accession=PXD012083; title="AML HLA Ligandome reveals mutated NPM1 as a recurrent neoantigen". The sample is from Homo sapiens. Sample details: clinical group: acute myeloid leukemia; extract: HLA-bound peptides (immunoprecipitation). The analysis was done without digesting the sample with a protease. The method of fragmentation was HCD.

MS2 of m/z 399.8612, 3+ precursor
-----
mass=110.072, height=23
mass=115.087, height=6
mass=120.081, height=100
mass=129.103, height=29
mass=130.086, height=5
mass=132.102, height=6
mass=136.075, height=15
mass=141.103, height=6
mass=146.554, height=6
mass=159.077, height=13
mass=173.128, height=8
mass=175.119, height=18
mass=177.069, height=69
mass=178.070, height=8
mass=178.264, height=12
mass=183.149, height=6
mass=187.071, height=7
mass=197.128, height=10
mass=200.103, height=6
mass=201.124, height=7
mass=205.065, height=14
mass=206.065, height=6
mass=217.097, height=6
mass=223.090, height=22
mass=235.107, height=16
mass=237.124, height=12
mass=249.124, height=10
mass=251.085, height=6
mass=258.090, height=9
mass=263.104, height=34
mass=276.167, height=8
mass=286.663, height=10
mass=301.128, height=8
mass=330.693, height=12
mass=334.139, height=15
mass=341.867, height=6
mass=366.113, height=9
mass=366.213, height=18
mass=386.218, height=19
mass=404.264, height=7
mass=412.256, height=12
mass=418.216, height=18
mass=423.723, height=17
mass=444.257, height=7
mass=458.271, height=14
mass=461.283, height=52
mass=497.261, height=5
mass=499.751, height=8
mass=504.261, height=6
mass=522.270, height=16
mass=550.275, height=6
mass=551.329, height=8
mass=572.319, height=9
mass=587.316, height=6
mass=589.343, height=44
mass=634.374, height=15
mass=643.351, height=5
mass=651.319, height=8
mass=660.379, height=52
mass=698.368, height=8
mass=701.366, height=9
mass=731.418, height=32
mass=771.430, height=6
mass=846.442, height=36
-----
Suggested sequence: TCFDAAQGKTR (0.99)
Formula: C49H80N16O17S
Calculated monoisotopic mass: 1196.5608 Da
Precursor mass error: +0.8 ppm
Share of listed intensity explained: 64%
Bond coverage: 9 of 10
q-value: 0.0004
From protein: Regulator of G-protein signaling 16 (RGS16, O15492)
Protein's organism: Homo sapiens
Observed mass: 1196.562 Da
Explained peaks: 175.119 (y1+), 276.167 (y2+), 404.264 (y3+), 461.283 (y4+), 589.343 (y5+), 660.379 (y6+), 330.693 (y6++), 731.418 (y7+), 366.213 (y7++), 846.442 (y8+), 423.723 (y8++), 497.261 (y9++), 205.065 (b2+), 444.257 (y4-NH3+), 572.319 (y5-NH3+), 286.663 (y5-NH3++), 643.351 (y6-NH3+), 177.069 (a2+), 159.077 (DA-CO internal), 187.071 (DA internal), 200.103 (AQ internal), 223.090 (CF-CO internal), 235.107 (FD-CO internal), 251.085 (CF internal), 263.104 (FD internal), 334.139 (FDA internal), 366.113 (CFD internal), 120.081 (imm. F)